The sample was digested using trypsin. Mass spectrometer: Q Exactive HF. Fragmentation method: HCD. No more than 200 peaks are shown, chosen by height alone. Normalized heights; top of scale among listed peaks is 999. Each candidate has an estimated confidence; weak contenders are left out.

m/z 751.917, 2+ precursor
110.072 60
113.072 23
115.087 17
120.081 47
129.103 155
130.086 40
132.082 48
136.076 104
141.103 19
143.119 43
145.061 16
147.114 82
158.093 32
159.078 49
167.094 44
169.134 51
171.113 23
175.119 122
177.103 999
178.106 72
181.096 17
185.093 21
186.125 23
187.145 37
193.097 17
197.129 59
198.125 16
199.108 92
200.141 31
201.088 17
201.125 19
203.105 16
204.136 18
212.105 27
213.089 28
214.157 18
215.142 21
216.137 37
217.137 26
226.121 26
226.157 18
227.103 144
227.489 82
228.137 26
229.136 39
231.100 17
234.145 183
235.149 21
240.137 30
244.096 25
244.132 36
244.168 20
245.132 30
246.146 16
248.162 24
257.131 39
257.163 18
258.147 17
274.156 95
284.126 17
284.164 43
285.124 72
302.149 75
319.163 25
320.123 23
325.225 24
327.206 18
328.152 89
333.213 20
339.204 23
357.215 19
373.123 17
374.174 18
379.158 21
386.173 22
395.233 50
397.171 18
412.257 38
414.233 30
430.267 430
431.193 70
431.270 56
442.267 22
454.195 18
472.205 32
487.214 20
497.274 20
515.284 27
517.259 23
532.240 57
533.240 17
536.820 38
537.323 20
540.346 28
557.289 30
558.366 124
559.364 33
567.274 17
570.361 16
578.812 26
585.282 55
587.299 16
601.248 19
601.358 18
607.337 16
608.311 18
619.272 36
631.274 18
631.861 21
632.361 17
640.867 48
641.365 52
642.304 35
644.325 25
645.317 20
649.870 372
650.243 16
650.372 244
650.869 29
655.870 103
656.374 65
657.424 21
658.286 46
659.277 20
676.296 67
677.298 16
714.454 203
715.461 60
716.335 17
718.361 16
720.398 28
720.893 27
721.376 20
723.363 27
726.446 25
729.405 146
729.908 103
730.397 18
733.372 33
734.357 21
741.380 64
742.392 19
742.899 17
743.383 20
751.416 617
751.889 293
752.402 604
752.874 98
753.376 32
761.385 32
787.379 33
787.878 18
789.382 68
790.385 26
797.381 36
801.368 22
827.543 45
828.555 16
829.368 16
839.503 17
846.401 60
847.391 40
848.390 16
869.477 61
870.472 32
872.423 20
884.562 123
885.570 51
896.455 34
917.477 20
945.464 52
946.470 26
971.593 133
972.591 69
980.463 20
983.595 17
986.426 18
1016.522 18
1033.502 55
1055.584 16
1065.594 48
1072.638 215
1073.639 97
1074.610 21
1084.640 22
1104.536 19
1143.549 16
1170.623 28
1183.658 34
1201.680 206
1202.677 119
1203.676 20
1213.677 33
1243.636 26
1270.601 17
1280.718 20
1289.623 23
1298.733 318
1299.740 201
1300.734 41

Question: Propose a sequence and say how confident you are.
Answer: [Carbamidomethyl]-FPETSGIGVKPVSK
Probability correct: 85%

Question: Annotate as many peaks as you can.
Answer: a1 (177.103) | y4 (430.267) | y13++ (649.870) | y13 (1298.733) | y13++ isotope (650.372) | y11 (1072.638) | y12 (1201.680) | y7 (714.454) | y13 isotope (1299.740) | y2 (234.145) | y1-H2O (129.103) | internal PE (227.103) | y10 (971.593) | y5 (558.366) | y9 (884.562) | y12 isotope (1202.677) | y11 isotope (1073.639) | a2 (274.156) | internal PE-CO (199.108) | internal PET (328.152) | y1 (147.114) | b2 (302.149) | a1 isotope (178.106) | b3 (431.193) | y10 isotope (972.591) | b7 (789.382) | b6 (676.296) | y7 isotope (715.461) | b8 (846.401) | internal PV (197.129) | b4 (532.240) | y4 isotope (431.270) | y13-NH3++ (641.365) | b9 (945.464) | internal PV-CO (169.134) | y9 isotope (885.570) | y13-H2O++ (640.867) | F immonium (120.081) | b6-H2O (658.286) | y8 (827.543) | internal GI-CO (143.119) | y13 2nd isotope (1300.734) | y1-NH3 (130.086) | y11++ (536.820) | y4-H2O (412.257) | y2-H2O (216.137) | b5 (619.272) | y12-H2O (1183.658) | y5 isotope (559.364) | a7 (761.385) | internal PETSG (472.205) | internal SGI-H2O (240.137) | y13++ 2nd isotope (650.869) | y5-H2O (540.346) | b11 (1170.623) | internal ET-H2O (213.089) | b7 isotope (790.385) | b9 isotope (946.470) | internal VKP (325.225) | internal GI (171.113) | y6 (657.424) | y2 isotope (235.149) | a9 (917.477) | y11++ isotope (537.323) | y13-H2O (1280.718) | y3 (333.213) | y12 2nd isotope (1203.676) | internal GIGV (327.206) | internal KP (226.157) | internal ET (231.100) | b4 isotope (533.240) | internal SGI (258.147) | b6 isotope (677.298) | internal ET-CO (203.105) | internal SG (145.061)

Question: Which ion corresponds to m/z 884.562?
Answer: m/z 884.562 represents y9, namely the last 9 residues (GIGVKPVSK), charge 1+.

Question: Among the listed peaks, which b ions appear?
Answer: b2, b3, b4, b5, b6, b7, b8, b9 and b11.

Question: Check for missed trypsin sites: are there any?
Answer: No site was missed.

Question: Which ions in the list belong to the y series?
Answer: y1, y2, y3, y4, y5, y6, y7, y8, y9, y10, y11, y12 and y13.